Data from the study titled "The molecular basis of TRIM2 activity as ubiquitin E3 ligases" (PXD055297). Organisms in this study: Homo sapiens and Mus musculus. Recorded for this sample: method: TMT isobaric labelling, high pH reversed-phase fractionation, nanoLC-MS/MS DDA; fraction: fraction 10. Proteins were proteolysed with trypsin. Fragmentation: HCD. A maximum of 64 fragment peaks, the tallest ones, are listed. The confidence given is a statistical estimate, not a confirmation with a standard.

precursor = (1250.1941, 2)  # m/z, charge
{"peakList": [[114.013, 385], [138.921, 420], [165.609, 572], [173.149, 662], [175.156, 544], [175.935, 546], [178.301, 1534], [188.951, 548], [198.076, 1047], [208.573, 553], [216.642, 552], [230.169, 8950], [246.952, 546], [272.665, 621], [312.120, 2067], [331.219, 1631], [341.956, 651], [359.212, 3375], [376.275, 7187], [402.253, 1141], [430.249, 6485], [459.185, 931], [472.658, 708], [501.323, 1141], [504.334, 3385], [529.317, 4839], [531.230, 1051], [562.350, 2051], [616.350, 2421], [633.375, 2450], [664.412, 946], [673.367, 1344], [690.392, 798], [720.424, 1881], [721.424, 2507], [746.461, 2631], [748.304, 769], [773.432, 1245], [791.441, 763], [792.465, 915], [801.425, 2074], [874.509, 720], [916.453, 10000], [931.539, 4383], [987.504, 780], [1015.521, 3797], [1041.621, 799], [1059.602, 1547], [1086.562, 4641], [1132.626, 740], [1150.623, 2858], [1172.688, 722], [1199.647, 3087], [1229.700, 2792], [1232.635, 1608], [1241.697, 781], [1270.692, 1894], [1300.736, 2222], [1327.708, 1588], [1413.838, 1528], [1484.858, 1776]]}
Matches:
1. [+229.1629]-EAVSGQDVALAGLQGQLEQK[+229.1629]: 99%
Modifications: a TMT 6/10/11-plex tag on the N-terminus and a TMT 6/10/11-plex tag on K20
Molecular formula: C102[13C]8H185N27[15N]2O36
Monoisotopic mass: 2498.3746 Da
Precursor mass error: -0.4 ppm
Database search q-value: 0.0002
Protein match: Golgin subfamily A member 4 (Golga4, Q91VW5)
Taxon: Mus musculus
Measured neutral mass: 2498.374 Da
Order not shown by the fragments: none
Marked peaks:
- 230.169: tag ion
- 331.219: a1+
- 359.212: b1+
- 376.275: y1+
- 402.253: a2+
- 430.249: b2+
- 501.323: a3+
- 504.334: y2+
- 529.317: b3+
- 616.350: b4+
- 633.375: y3+
- 673.367: b5+
- 746.461: y4+
- 773.432: a6+
- 792.465: y13++
- 801.425: b6+
- 874.509: y5+
- 916.453: b7+
- 931.539: y6+
- 1015.521: b8+
- 1059.602: y7+
- 1086.562: b9+
- 1172.688: y8+
- 1199.647: b10+
- 1229.700: y9+
- 1270.692: b11+
- 1300.736: y10+
- 1327.708: b12+
- 1413.838: y11+
- 1484.858: y12+